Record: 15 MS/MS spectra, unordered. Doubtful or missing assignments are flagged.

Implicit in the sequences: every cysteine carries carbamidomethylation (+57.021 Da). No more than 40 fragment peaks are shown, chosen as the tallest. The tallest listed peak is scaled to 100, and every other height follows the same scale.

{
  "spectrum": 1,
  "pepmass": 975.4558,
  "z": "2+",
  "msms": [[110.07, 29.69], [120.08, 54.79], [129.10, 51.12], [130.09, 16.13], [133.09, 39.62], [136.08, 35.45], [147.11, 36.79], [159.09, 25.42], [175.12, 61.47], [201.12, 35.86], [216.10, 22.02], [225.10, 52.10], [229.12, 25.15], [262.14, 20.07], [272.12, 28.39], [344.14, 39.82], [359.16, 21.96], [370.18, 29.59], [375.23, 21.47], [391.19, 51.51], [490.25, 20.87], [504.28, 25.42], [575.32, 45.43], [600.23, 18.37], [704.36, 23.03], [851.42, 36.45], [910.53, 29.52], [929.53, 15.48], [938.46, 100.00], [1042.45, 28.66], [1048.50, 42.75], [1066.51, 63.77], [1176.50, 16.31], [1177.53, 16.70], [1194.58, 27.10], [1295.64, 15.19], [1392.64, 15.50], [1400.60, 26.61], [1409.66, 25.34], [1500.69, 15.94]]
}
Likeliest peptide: unidentified

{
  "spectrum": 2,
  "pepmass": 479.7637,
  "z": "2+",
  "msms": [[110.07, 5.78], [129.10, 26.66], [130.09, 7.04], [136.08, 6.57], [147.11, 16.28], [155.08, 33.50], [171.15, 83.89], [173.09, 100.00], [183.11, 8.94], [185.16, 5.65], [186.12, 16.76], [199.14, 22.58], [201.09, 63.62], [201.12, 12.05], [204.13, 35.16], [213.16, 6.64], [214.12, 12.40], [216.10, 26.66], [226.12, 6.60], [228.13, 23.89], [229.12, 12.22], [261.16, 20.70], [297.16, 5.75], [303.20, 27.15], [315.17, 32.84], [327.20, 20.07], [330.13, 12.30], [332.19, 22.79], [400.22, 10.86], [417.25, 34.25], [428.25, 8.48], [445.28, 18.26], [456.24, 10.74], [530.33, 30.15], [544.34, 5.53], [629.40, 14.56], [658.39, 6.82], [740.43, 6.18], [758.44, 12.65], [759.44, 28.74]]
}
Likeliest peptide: AEEVINVGK
Estimated confidence: 98%
Labelled peaks:
129.10	y_1-H2O
130.09	y_1-NH3
147.11	y_1
173.09	a_2
185.16	internal VI-CO
186.12	y_2-H2O
201.09	b_2
201.12	internal EV-CO
204.13	y_2
213.16	internal VI
214.12	internal NV
228.13	internal IN
229.12	internal EV
303.20	y_3
327.20	internal VIN
330.13	b_3
400.22	y_4-NH3
417.25	y_4
456.24	internal EVIN
530.33	y_5
629.40	y_6
740.43	y_7-H2O
758.44	y_7

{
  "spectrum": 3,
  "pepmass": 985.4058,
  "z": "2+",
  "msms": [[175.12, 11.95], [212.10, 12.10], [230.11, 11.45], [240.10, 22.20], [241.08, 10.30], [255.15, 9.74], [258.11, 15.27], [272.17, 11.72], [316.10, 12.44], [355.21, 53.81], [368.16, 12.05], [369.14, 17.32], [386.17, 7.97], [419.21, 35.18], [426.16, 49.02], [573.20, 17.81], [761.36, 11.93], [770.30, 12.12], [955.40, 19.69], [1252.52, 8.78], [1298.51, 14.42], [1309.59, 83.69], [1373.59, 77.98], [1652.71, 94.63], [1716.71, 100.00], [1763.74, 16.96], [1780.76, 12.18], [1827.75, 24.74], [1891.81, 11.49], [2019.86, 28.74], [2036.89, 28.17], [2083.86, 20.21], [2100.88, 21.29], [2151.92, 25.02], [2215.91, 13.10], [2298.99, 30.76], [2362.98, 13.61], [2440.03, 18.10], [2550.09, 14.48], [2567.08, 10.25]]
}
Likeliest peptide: no reliable match

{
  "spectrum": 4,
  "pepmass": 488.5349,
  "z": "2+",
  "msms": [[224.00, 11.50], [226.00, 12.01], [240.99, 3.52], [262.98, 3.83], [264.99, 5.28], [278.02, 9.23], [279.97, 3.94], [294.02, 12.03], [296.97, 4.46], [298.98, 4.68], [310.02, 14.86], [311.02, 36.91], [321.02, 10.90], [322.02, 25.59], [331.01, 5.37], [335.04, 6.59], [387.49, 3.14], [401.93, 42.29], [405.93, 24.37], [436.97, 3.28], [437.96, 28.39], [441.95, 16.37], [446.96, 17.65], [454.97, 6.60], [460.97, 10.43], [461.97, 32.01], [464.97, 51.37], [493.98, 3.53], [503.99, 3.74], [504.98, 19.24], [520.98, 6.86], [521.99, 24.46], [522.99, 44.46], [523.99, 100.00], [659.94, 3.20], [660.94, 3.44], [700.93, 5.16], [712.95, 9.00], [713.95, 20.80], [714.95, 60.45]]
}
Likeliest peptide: unassigned

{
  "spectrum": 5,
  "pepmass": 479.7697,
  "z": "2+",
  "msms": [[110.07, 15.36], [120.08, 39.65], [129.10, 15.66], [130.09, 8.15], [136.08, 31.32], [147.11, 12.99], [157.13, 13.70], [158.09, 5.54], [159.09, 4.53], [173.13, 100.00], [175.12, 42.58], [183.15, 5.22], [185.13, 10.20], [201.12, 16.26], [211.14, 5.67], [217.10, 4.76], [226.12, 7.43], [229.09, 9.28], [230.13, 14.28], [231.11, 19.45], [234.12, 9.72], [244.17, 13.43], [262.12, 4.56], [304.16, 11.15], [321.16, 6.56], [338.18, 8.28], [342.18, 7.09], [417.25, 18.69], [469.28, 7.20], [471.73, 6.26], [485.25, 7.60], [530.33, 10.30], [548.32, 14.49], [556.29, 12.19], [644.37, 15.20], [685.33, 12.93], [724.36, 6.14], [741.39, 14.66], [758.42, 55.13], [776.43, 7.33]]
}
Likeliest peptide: SLNNLLER
Estimated confidence: 98%
Labelled peaks:
158.09	y_1-NH3
173.13	a_2
175.12	y_1
201.12	b_2
229.09	internal NN
304.16	y_2
342.18	internal LNN
417.25	y_3
530.33	y_4
644.37	y_5
741.39	y_6-NH3
758.42	y_6

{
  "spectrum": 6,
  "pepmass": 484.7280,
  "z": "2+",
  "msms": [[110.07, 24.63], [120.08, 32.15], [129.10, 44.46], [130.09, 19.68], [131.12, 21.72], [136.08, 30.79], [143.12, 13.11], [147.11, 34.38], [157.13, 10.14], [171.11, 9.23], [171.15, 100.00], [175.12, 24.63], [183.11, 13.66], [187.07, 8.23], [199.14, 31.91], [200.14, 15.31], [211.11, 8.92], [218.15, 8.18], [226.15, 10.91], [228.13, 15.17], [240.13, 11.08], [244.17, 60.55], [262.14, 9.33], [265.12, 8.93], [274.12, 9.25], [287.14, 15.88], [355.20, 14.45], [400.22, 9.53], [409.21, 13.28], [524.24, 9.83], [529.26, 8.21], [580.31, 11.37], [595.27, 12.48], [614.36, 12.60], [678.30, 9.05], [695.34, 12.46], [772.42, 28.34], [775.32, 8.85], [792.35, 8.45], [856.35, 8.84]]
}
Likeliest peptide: LCDFGSAAK
Estimated confidence: 85%
Labelled peaks:
120.08	immonium F
129.10	y_1-H2O
130.09	y_1-NH3
147.11	y_1
200.14	y_2-H2O
218.15	y_2
274.12	b_2
580.31	y_6
695.34	y_7

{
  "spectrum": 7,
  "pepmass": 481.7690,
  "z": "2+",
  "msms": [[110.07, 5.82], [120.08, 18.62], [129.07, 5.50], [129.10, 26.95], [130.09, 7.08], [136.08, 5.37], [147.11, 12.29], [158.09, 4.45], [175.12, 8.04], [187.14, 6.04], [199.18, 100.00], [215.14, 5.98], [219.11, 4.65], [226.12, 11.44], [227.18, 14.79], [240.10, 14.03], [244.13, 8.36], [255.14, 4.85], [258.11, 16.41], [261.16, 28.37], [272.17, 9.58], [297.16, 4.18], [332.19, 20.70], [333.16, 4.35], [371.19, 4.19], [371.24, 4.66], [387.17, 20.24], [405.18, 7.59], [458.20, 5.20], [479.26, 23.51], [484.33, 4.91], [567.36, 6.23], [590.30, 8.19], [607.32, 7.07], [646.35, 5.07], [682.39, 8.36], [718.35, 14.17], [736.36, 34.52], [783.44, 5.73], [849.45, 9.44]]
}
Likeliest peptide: LIEQFANK
Estimated confidence: 99%
Labelled peaks:
120.08	immonium F
129.10	y_1-H2O
130.09	y_1-NH3
147.11	y_1
199.18	a_2
219.11	internal FA
227.18	b_2
240.10	internal EQ-H2O
244.13	y_2-NH3
258.11	internal EQ
261.16	y_2
332.19	y_3
333.16	internal FAN
371.19	internal IEQ
387.17	internal EQF-H2O
405.18	internal EQF
479.26	y_4
590.30	y_5-NH3
607.32	y_5
718.35	y_6-H2O
736.36	y_6
849.45	y_7

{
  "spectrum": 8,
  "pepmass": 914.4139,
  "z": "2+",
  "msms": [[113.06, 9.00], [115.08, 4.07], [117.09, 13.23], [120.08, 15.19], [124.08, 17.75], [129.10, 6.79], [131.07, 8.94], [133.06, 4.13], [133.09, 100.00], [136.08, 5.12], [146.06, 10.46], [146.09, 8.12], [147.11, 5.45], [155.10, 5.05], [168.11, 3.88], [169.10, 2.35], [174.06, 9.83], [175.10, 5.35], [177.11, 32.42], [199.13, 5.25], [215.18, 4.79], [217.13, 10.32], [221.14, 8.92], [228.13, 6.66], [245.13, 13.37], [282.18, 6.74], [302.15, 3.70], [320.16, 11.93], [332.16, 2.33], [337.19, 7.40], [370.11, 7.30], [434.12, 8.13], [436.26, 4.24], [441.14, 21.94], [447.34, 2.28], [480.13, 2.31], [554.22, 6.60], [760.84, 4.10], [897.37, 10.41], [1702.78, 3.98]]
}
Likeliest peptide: unassigned

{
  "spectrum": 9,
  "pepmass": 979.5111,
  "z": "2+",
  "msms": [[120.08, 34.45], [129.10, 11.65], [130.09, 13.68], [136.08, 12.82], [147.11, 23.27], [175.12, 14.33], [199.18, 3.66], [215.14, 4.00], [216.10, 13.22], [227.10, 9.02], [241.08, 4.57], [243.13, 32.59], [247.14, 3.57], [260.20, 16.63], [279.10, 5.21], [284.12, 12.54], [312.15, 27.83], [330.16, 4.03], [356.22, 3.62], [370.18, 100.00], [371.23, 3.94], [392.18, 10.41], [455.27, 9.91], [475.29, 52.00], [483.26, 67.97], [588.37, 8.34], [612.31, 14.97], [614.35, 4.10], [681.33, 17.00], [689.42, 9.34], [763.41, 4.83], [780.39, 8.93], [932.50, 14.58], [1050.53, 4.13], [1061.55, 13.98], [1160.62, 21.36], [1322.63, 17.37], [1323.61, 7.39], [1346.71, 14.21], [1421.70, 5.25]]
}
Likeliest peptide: unassigned

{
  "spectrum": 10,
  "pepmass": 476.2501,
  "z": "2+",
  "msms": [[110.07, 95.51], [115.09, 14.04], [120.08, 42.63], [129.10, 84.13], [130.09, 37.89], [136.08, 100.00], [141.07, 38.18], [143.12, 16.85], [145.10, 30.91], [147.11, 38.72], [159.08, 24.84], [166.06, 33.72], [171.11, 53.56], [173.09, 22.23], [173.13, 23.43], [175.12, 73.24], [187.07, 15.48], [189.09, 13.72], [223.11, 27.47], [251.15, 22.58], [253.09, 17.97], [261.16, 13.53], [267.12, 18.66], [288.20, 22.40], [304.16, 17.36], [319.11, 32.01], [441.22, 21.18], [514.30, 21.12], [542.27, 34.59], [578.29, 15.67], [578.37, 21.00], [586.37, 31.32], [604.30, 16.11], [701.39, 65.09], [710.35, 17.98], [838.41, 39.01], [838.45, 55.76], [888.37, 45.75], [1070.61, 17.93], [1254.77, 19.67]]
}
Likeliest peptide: LGASFTNNK
Estimated confidence: 85%
Labelled peaks:
120.08	immonium F
129.10	y_1-H2O
130.09	y_1-NH3
143.12	a_2
147.11	y_1
171.11	b_2
261.16	y_2
710.35	y_6
838.41	y_8

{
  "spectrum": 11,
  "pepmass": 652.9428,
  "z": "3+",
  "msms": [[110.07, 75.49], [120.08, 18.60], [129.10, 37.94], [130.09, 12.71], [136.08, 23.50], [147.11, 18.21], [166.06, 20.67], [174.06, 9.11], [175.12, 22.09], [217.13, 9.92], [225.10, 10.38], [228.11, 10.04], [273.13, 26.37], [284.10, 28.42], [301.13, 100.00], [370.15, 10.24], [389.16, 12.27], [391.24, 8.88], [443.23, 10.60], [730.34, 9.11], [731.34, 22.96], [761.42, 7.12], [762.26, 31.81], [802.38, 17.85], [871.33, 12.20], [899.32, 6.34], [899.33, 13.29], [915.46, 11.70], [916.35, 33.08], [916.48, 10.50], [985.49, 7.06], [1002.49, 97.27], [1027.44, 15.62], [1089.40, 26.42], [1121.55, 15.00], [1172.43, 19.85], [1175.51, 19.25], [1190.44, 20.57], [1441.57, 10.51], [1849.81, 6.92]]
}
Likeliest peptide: no peptide assigned

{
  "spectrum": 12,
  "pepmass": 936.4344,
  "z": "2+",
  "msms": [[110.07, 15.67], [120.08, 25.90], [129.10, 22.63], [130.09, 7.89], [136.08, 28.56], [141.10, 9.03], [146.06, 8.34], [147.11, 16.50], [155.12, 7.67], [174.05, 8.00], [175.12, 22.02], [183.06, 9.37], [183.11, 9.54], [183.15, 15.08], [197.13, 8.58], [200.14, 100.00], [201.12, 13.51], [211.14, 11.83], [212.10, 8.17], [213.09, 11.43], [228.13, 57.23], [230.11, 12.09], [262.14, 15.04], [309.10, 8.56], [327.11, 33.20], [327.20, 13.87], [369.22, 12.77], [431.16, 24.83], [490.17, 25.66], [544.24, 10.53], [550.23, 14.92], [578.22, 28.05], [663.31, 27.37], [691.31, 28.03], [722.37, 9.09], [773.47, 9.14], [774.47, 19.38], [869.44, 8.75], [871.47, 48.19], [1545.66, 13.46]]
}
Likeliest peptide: none found

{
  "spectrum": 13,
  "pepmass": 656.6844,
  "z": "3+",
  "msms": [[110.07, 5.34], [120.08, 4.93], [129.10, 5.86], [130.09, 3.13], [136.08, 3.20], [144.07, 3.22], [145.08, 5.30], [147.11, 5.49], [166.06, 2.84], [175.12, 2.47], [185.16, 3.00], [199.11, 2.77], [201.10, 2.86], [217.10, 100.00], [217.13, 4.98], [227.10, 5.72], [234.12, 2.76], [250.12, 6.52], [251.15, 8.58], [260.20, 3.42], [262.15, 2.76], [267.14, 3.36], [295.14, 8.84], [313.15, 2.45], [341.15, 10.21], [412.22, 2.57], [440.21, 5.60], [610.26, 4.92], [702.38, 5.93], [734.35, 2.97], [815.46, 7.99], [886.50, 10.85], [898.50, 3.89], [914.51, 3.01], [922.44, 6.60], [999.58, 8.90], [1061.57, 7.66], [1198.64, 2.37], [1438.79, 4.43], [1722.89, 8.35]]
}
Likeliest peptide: no peptide assigned

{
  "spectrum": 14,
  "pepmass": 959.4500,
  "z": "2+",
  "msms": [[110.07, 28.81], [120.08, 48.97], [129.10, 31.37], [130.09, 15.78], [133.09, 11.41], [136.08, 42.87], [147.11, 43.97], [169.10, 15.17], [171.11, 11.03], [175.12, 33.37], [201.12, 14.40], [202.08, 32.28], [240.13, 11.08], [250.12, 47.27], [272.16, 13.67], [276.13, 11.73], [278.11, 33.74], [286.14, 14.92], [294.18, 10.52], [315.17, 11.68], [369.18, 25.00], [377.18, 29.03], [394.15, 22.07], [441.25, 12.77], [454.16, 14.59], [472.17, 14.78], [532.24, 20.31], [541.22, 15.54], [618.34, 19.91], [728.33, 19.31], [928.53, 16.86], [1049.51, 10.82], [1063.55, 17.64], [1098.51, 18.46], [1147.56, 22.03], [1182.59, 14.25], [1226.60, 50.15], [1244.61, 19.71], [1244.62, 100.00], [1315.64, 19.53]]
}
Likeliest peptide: no reliable match

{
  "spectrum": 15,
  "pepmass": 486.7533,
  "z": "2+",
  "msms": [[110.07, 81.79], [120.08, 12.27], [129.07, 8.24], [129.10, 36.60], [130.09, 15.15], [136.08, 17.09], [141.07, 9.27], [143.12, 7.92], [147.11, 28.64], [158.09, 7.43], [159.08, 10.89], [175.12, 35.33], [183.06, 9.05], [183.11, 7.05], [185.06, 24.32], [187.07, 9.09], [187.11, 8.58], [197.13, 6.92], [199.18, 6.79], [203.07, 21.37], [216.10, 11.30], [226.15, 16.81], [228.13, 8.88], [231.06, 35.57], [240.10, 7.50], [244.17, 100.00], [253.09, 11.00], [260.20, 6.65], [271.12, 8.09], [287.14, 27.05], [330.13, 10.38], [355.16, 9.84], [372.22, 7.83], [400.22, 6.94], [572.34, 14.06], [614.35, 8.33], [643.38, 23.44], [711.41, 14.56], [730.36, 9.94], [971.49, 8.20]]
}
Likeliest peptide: DDVASGAIPK
Estimated confidence: 90%
Labelled peaks:
129.10	y_1-H2O
130.09	y_1-NH3
147.11	y_1
203.07	a_2
216.10	internal ASG
226.15	y_2-H2O
231.06	b_2
244.17	y_2
287.14	internal ASGA
330.13	b_3
572.34	y_6
643.38	y_7

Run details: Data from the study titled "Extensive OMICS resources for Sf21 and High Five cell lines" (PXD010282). The study's record names Spodoptera frugiperda and Trichoplusia ni. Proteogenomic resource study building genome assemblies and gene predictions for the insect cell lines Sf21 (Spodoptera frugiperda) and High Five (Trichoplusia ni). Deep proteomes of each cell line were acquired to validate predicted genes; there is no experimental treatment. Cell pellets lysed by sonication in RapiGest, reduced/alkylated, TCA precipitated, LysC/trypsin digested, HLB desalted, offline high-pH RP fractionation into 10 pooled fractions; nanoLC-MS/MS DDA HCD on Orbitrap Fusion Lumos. Digestion protease: trypsin. Fragment peaks have been charge-reduced to 1+ wherever their charge could be determined.